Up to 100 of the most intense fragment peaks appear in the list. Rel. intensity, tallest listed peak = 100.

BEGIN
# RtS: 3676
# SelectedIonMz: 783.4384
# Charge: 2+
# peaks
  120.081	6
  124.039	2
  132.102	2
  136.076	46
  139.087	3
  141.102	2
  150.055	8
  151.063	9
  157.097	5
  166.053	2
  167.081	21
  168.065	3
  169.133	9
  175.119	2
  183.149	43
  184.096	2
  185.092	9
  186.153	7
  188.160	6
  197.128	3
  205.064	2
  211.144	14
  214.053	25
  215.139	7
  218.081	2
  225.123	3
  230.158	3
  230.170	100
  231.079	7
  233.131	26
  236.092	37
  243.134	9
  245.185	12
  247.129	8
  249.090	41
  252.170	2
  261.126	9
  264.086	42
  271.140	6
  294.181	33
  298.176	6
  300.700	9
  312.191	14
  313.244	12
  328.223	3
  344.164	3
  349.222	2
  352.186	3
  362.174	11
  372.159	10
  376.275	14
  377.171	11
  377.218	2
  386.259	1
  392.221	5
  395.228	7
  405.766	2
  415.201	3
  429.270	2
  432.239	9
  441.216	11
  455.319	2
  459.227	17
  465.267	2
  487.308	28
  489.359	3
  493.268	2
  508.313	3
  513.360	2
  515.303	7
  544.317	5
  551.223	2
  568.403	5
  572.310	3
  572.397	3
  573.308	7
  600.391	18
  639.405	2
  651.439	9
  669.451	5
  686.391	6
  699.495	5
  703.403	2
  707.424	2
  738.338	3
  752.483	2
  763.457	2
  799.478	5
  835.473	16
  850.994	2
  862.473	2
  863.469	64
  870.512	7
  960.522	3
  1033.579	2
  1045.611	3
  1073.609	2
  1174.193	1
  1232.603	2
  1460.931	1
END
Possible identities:
- [TMT6plex]-YLEK[Succinyl]PITM[Oxidation]LL	0.40
Measured neutral mass: 1564.862 Da
Fragment assignments: 132.10 = y1, 136.08 = Imm-Y, 230.17 = cleaved tag, 245.19 = y2, 328.22 = y3-CH4SO, 392.22 = y3, 429.27 = y4-CH4SO, 493.27 = y4, 639.41 = y6-CH4SO, 703.40 = y6, 835.47 = a4, 863.47 = b4, 960.52 = b5, 1045.61 = a6, 1073.61 = b6

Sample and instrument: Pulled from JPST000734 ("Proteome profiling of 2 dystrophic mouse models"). Source organism: Mus musculus. Sample conditions: strain: C57BL/6 background; material: tibialis anterior muscle; health: mixed: healthy and Duchenne muscular dystrophy models; time: 16 weeks of age; multiplexed genotypes: wild type, mdx, mdx52 (3 mice each); fraction: IEF fraction 08. The digest was prepared with trypsin. The peptide ions were fragmented by HCD; the mass spectrometer was Q Exactive.